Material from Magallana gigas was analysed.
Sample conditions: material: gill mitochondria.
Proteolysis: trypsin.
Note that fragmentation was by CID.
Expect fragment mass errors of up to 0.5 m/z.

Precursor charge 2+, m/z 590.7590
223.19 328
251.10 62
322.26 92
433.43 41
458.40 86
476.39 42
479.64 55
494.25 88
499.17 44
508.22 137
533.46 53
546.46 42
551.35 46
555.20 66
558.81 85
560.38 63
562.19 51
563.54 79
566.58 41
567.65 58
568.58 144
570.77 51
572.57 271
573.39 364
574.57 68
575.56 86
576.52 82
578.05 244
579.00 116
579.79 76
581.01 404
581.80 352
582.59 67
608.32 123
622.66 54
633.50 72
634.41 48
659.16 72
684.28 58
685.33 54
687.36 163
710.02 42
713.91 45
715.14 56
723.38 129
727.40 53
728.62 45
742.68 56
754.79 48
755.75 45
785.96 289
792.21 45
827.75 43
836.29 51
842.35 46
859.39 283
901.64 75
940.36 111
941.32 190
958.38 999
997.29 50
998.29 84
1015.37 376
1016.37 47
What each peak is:
- y2, 223.19
- y3, 322.26
- b4, 458.40
- y5, 494.25
- b5, 573.39
- b5 13C, 574.57
- y6, 608.32
- b6, 687.36
- y7, 723.38
- b7-NH3, 727.40
- b8-NH3, 842.35
- b8, 859.39
- b9-H2O, 940.36
- b9, 958.38
- b10, 1015.37
- b10 13C, 1016.37
Top candidate: QSELDNGDVGF
Probability correct: 99%
Elemental formula: C49H73N13O21 | Monoisotopic mass: 1179.5044 Da | Error: -0.8 ppm | Explained intensity: 43% | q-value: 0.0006 | Neutral mass: 1179.503 Da | Residues the ladder does not order: Q1-L4, G7-D8